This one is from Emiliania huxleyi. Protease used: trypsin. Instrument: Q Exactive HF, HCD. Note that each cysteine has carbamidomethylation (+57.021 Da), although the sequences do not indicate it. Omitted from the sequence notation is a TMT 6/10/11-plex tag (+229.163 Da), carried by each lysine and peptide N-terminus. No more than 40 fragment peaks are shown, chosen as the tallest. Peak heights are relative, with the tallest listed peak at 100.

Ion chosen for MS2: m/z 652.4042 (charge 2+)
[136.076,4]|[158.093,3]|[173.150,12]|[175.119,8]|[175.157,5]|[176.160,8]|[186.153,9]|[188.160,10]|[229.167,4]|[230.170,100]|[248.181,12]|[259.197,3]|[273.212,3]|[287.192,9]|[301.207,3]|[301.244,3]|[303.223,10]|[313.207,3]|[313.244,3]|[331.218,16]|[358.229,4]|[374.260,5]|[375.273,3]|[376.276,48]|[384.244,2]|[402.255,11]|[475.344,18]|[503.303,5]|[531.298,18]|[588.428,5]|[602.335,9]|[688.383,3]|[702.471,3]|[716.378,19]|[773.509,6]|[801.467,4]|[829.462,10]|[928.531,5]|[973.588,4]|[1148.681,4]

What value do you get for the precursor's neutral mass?
1302.794 Da, calculated as (m/z − 1.00728) × 2.

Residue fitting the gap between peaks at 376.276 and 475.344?
A difference of 99.068 is observed; it matches valine (V), residue mass 99.068.

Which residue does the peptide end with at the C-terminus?
Lysine, K.

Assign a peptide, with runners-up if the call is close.
TAEANIVK (confidence 0.99)

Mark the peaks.
376.276 = y1; 475.344 = y2; 588.428 = y3; 702.471 = y4; 773.509 = y5; 973.588 = y7; 331.218 = b1; 402.255 = b2; 531.298 = b3; 602.335 = b4; 716.378 = b5; 829.462 = b6; 928.531 = b7; 384.244 = b2-18; 303.223 = a1; 374.260 = a2; 503.303 = a3; 688.383 = a5; 801.467 = a6; 230.170 = whole tag

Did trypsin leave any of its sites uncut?
No missed cleavages.

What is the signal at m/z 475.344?
m/z 475.344: y2, the last 2 residues (VK), charge 1+.

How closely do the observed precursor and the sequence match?
The m/z should be 652.4029 in theory, so the error is +2.0 ppm.

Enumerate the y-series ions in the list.
y1, y2, y3, y4, y5 and y7.